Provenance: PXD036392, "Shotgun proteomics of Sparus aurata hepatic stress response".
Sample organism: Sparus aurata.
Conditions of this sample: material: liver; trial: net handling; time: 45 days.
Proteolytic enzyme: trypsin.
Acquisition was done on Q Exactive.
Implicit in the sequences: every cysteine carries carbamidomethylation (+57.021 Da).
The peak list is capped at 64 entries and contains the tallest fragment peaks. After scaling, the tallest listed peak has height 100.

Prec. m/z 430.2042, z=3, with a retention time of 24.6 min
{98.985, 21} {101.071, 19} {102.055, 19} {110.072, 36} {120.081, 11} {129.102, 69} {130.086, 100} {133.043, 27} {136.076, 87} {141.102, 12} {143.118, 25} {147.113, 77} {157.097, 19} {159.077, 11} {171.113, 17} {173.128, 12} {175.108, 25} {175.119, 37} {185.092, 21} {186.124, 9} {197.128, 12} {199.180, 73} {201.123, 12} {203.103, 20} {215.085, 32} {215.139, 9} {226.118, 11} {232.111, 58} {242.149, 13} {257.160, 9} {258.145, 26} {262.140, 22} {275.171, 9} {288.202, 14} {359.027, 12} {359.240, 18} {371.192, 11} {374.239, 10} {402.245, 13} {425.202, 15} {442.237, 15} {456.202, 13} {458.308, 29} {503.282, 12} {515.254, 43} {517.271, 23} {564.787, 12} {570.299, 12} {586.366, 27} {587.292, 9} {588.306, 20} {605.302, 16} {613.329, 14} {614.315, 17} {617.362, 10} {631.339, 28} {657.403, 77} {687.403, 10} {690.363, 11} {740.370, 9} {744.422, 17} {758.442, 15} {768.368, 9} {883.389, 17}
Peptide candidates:
  CVGRVEYYDK (confident)
Molecular formula: C56H85N15O18S | Theoretical neutral mass: 1287.5918 Da | Mass error: -0.8 ppm | Intensity explained: 37% | Backbone bonds with an ion: 5 of 9 | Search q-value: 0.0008 | Neutral mass: 1287.591 Da | Order taken from the database: G3-Y7
Peaks accounted for:
{98.985, 21}(?) {101.071, 19}(?) {102.055, 19}(E immonium) {110.072, 36}(?) {120.081, 11}(?) {129.102, 69}(y1-H2O) {130.086, 100}(y1-NH3) {133.043, 27}(a1) {136.076, 87}(Y immonium) {141.102, 12}(?) {143.118, 25}(?) {147.113, 77}(y1) {157.097, 19}(?) {159.077, 11}(?) {171.113, 17}(?) {173.128, 12}(?) {175.108, 25}(?) {175.119, 37}(?) {185.092, 21}(?) {186.124, 9}(?) {197.128, 12}(?) {199.180, 73}(?) {201.123, 12}(?) {203.103, 20}(?) {215.085, 32}(?) {215.139, 9}(?) {226.118, 11}(?) {232.111, 58}(a2) {242.149, 13}(?) {257.160, 9}(?) {258.145, 26}(?) {262.140, 22}(y2) {275.171, 9}(?) {288.202, 14}(?) {359.027, 12}(?) {359.240, 18}(?) {371.192, 11}(?) {374.239, 10}(?) {402.245, 13}(?) {425.202, 15}(y3) {442.237, 15}(int(GRVE)) {456.202, 13}(b4-NH3) {458.308, 29}(?) {503.282, 12}(?) {515.254, 43}(y8^2+) {517.271, 23}(?) {564.787, 12}(y9^2+) {570.299, 12}(?) {586.366, 27}(?) {587.292, 9}(?) {588.306, 20}(?) {605.302, 16}(?) {613.329, 14}(?) {614.315, 17}(?) {617.362, 10}(?) {631.339, 28}(?) {657.403, 77}(?) {687.403, 10}(?) {690.363, 11}(?) {740.370, 9}(?) {744.422, 17}(?) {758.442, 15}(?) {768.368, 9}(?) {883.389, 17}(?)